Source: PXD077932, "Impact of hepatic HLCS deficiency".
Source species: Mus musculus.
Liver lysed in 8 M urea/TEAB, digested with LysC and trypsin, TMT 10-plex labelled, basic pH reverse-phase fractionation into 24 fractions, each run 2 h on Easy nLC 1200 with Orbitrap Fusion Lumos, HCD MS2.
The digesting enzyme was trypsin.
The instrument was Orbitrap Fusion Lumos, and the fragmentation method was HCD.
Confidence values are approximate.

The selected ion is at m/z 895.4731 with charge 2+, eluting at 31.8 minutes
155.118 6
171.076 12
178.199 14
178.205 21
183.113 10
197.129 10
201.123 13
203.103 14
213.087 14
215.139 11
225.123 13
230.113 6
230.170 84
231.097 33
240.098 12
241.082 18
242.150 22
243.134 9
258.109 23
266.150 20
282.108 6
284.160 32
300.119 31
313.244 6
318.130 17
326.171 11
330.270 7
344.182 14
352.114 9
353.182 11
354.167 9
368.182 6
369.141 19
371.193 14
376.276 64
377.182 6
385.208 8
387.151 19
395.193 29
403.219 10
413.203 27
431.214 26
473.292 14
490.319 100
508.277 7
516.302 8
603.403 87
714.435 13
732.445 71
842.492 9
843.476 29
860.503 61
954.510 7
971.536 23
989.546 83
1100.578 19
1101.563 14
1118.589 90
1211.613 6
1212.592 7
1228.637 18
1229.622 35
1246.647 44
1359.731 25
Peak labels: 183.113 -> b2-H2O; 201.123 -> b2; 203.103 -> int. TE-CO; 213.087 -> int. TE-H2O; 215.139 -> int. EL-CO; 225.123 -> int. EL-H2O; 230.113 -> int. QE-CO; 230.170 -> whole tag; 231.097 -> int. TE; 240.098 -> int. QE-H2O; 242.150 -> int. LQ; 243.134 -> int. EL; 258.109 -> int. QE; 284.160 -> b3-H2O; 300.119 -> int. STE-H2O; 318.130 -> int. STE; 326.171 -> int. TEL-H2O; 344.182 -> int. TEL; 353.182 -> int. ELQ-H2O; 369.141 -> int. QEE-H2O; 371.193 -> int. ELQ; 376.276 -> y1; 387.151 -> int. QEE; 403.219 -> a4; 413.203 -> b4-H2O; 431.214 -> b4; 473.292 -> y2-NH3; 490.319 -> y2; 603.403 -> y3; 714.435 -> y4-H2O; 732.445 -> y4; 842.492 -> y5-H2O; 843.476 -> y5-NH3; 860.503 -> y5; 971.536 -> y6-H2O; 989.546 -> y6; 1100.578 -> y7-H2O; 1101.563 -> y7-NH3; 1118.589 -> y7; 1228.637 -> y8-H2O; 1229.622 -> y8-NH3; 1246.647 -> y8; 1359.731 -> y9
Candidates: {"LSTELQEEQELNK[TMT6plex]": "99%"}
Calculated mass: 1788.9308 Da; Error: +0.5 ppm; Cleavages seen: 10 of 12; Source protein: BRCA1-associated protein (Brap, Q99MP8); Protein positions: 482-494; Organism: Mus musculus; Stretches of unproven order: L1-S2, T3-E4